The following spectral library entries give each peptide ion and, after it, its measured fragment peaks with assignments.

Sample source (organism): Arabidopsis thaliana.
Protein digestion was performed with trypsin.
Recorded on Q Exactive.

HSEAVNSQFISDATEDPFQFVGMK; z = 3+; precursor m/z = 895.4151
<peaks>
147.113	14 = y1
159.084	8
185.165	7
201.124	8 = internal-IS
217.134	8
225.099	7 = b2
233.165	9 = internal-FI-28
261.158	8 = internal-FI
272.160	11
335.175	34 = y3
354.161	11 = b7-18^2+
357.140	11
362.672	7
363.165	13 = b7^2+
371.678	8
373.186	18 = internal-PFQ
418.187	16 = b8-18^2+
425.177	11 = b4
427.190	17 = b8^2+
434.243	18 = y4
477.254	11 = y8^2+
500.727	45 = b9^2+
524.243	33 = b5
557.269	12 = b10^2+
581.313	25 = y5
600.789	8 = b11^2+
619.325	9 = internal-PFQFV
635.286	7
638.287	21 = b6
709.371	15 = y6
725.324	12 = b7
734.354	6
798.390	8
805.401	10
835.367	22 = b8-18
853.379	72 = b8
856.428	8 = y7
881.473	9
887.573	15
953.490	100 = y8
972.452	7 = a9
983.397	9
1000.445	96 = b9
1068.518	55 = y9
1081.589	10
1089.671	12
1095.576	20
1113.532	45 = b10
1197.553	34 = y10
1200.547	11 = b11
1218.715	7
1244.648	9
1298.606	49 = y11
1305.741	35
1315.588	16 = b12
1331.687	8
1351.635	8 = y12-18
1369.648	17 = y12
1386.632	15 = b13
1418.717	21
1484.664	18 = y13
1553.699	14 = y14-18
1571.701	45 = y14
1731.736	22 = b16
</peaks>
ID confidence: 99%

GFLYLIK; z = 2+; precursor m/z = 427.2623
<peaks>
147.113	15 = y1
172.449	1
175.096	3
177.102	100 = a2
179.487	1
199.180	5 = internal-LI-28
205.098	20 = b2
227.175	3 = internal-LI
233.164	8 = internal-FL-28
242.185	5 = y2-18
245.164	2
249.155	2
249.161	25 = internal-LY-28
255.913	1
260.196	32 = y2
261.159	3 = internal-FL
277.154	55 = internal-LY
318.180	5 = b3
373.280	19 = y3
390.238	34 = y6-17^2+
503.322	3 = internal-LYLI
509.868	2
536.343	45 = y4
564.236	2
649.427	64 = y5
</peaks>
ID confidence: 99%

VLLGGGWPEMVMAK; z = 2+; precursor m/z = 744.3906
<peaks>
147.113	5 = y1
159.091	13 = immonium W
166.062	2
171.113	4 = internal-LG
175.120	2
185.165	48 = a2
187.263	2
197.849	2
199.180	5 = internal-LL-28
201.124	2 = y2-17
213.160	58 = b2
218.149	4 = y2
225.159	3
227.175	5 = internal-LL
228.133	2 = internal-LGG
229.118	2
234.124	2
244.114	6
249.124	3
251.150	5
277.117	5
281.224	2
285.157	3 = internal-LGGG
301.130	2 = internal-GGW
312.167	3
326.247	3 = b3
327.204	3
330.154	7
348.156	4
349.189	12 = y3
354.213	3
358.145	17 = internal-PEM
426.212	3
429.218	4
443.238	14
448.260	8 = y4
457.214	10 = internal-PEMV
471.235	8
489.184	2
542.308	3
570.304	4
579.302	6 = y5
588.257	4
640.865	3
659.284	4 = internal-PEMVMA
674.092	3
677.356	3
708.342	3 = y6
786.359	4
805.394	100 = y7
815.348	4
991.469	14 = y8
1025.563	5
1048.485	10 = y9
1105.513	19 = y10
1162.536	81 = y11
1184.482	4
1222.726	4
1239.608	5
1275.619	42 = y12
</peaks>
ID confidence: 99%

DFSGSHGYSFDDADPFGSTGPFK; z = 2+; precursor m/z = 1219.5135
<peaks>
147.113	2 = y1
155.081	2 = internal-GP
169.097	2
195.087	1 = internal-HG
217.133	2 = internal-PF-28
235.107	3 = a2
240.135	1
245.127	2 = internal-PF
263.102	2 = b2
266.149	2
282.119	2 = internal-GSH
294.180	1 = y2
302.149	2 = internal-PFG
337.186	1
366.130	2
391.236	8 = y3
448.256	16 = y4
547.247	2 = internal-PFGSTG
549.302	10 = y5
585.242	3
603.252	10 = a6
610.355	3
613.235	8 = b6-18
631.246	15 = b6
636.333	9 = y6
660.276	2 = a7
670.261	2 = b7-18
688.268	14 = b7
693.357	15 = y7
761.903	3
823.337	8 = a8
833.319	2 = b8-18
840.412	2 = y8
851.330	17 = b8
859.428	9
891.487	2
919.470	5 = y9-18
937.479	100 = y9
963.514	1
972.922	24 = y18^2+
988.543	9
1008.370	6
1016.434	6 = y19^2+
1044.945	10 = y20^2+
1052.499	7 = y10
1067.415	2 = b10-18
1078.003	2
1088.464	14 = y21^2+
1123.543	13 = y11
1161.998	15 = y22^2+
1210.507	38 = parent-18^2+
1238.567	13 = y12
1274.621	4
1315.487	13 = b12
1319.652	7
1333.675	4
1353.599	9 = y13
1386.512	11 = b13
1483.530	9 = b14-18
1501.545	72 = b14
1587.694	25 = y15
1745.658	7 = b16
1750.765	10 = y16
1807.779	35 = y17
</peaks>
ID confidence: 99%

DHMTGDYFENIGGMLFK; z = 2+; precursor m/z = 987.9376
<peaks>
147.112	10 = y1
159.089	3
166.061	2
175.119	3
185.128	4
225.098	11 = a2
228.135	2 = internal-NI
233.164	3
235.082	5 = b2-18
236.066	10
246.091	3 = internal-GGM
249.159	2
253.093	100 = b2
269.106	3 = internal-HM
276.169	3 = y2-18
277.118	2 = internal-FE
294.180	18 = y2
357.177	2 = internal-ENI
359.170	3
366.122	6 = b3-18
384.133	44 = b3
398.145	2
407.264	9 = y3
467.169	4 = b4-18
485.180	13 = b4
524.191	2 = b5-18
538.304	4 = y4
542.200	3 = b5
595.325	6 = y5
626.795	4
639.216	3 = b6-18
652.347	30 = y6
657.226	15 = b6
690.788	2
719.288	4 = b13^2+
765.433	8 = y7
802.276	2 = b7-18
820.291	11 = b7
862.425	2
879.472	13 = y8
930.429	11 = y16^2+
940.395	2
970.419	8
978.931	26 = parent-18^2+
1008.520	11 = y9
1036.437	3
1096.399	7 = b9
1108.567	3
1155.581	16 = y10
1161.561	3
1210.442	7 = b10
1231.641	5
1254.623	2
1268.665	4
1302.678	5
1318.650	23 = y11
1323.533	12 = b11
1353.647	2
1394.655	5
1490.691	33 = y13
1568.610	9 = b14
1591.740	57 = y14
1681.700	8 = b15
1722.781	46 = y15
</peaks>
ID confidence: 99%